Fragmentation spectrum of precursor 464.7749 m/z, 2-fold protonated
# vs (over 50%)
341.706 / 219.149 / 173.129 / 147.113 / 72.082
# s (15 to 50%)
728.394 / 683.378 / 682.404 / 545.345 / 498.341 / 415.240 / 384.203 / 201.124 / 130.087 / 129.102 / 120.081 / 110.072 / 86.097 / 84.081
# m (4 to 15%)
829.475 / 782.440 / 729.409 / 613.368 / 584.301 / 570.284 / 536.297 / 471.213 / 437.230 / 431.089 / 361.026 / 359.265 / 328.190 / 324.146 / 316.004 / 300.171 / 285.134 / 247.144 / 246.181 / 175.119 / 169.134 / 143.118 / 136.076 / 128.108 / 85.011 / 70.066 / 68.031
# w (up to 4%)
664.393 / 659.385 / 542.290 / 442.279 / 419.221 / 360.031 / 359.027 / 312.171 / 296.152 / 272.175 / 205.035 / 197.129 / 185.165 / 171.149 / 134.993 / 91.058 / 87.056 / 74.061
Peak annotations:
ion	m/z
y1	147.113
y2	246.181
y3	359.265
y4	545.345
y5	682.404
y5^2	341.706
y6	829.475
y6^2	415.240
b2	247.144
b3	384.203
b4	570.284
b6	782.440
y1-H2O	129.102
y1-NH3	130.087
a2	219.149
a4	542.290
int(WL-CO)	272.175
int(FH)	285.134
int(HW-CO)	296.152
int(WL)	300.171
int(HW)	324.146
int(HWL)	437.230
int(FHW)	471.213
int(HWLV)	536.297
int(FHWL)	584.301
immonium V	72.082
immonium K-NH3	84.081
immonium L/I	86.097
immonium H	110.072
immonium F	120.081
Peptide call: VFHWLVK
Estimated probability: 99%
Modifications: none | Precursor error: +2.4 ppm | Precursor neutral mass: 927.535 Da | Order taken from the database: none

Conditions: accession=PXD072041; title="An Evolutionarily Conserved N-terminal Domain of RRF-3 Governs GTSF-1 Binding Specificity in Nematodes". Species in the dataset: Caenorhabditis briggsae and Pristionchus pacificus. The sample: material: whole animals (gravid adults); genotype: wild type; treatment: IgG control (rabbit IgG); time: adult; extract: immunoprecipitation. Digest: trypsin. Which instrument and fragmentation? Q Exactive Plus and HCD.